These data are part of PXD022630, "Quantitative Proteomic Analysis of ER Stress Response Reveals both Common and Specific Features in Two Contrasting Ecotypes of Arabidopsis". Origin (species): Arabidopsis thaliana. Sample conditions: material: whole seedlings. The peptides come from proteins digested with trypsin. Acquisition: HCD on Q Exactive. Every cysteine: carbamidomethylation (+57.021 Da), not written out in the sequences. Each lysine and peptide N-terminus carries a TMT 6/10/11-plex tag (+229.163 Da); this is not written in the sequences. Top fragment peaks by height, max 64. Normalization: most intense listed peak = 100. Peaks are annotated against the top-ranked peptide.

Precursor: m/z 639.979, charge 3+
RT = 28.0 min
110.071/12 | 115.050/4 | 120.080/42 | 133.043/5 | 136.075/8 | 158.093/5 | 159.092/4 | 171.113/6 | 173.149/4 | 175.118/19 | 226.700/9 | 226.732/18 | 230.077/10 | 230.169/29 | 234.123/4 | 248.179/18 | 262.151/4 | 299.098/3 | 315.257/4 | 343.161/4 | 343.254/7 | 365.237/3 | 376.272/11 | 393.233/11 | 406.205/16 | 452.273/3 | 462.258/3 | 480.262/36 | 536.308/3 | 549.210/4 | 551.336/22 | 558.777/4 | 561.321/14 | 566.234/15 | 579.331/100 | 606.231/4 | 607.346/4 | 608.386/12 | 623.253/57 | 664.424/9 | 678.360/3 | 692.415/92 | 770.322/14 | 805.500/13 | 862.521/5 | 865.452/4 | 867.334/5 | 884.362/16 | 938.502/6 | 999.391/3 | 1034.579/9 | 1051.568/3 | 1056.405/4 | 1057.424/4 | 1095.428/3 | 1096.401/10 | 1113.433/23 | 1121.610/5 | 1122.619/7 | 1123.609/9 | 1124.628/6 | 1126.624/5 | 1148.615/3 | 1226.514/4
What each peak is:
115.050: GG internal
120.080: Imm-F
133.043: Imm-C(cam)
136.075: Imm-Y
158.093: y1-NH3
171.113: IG internal
175.118: y1
230.077: DN internal
230.169: intact tag
262.151: y2
343.161: IGGD internal
365.237: a1
393.233: b1
406.205: y4
452.273: a2
462.258: b2-H2O
480.262: b2
549.210: y5-NH3
551.336: a3
561.321: b3-H2O
566.234: y5
579.331: b3
606.231: y6-NH3
623.253: y6
664.424: a4
692.415: b4
770.322: y7
805.500: b5
862.521: b6
867.334: y8-NH3
884.362: y8
999.391: y9
1034.579: b8
1056.405: y10
1057.424: y10 iso1
1095.428: y11-H2O
1096.401: y11-NH3
1113.433: y11
1148.615: b9
1226.514: y12
Best candidate: YSVIIGGDNFGCGSSR
Probability: 99%
Modifications: only the fixed ones | Elemental formula: C79[13C]4H129N22[15N]O27S | Calculated monoisotopic mass: 1916.9254 Da | Backbone bonds with an ion: 14 of 15 | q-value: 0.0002 | Residues the ladder does not order: G13-S14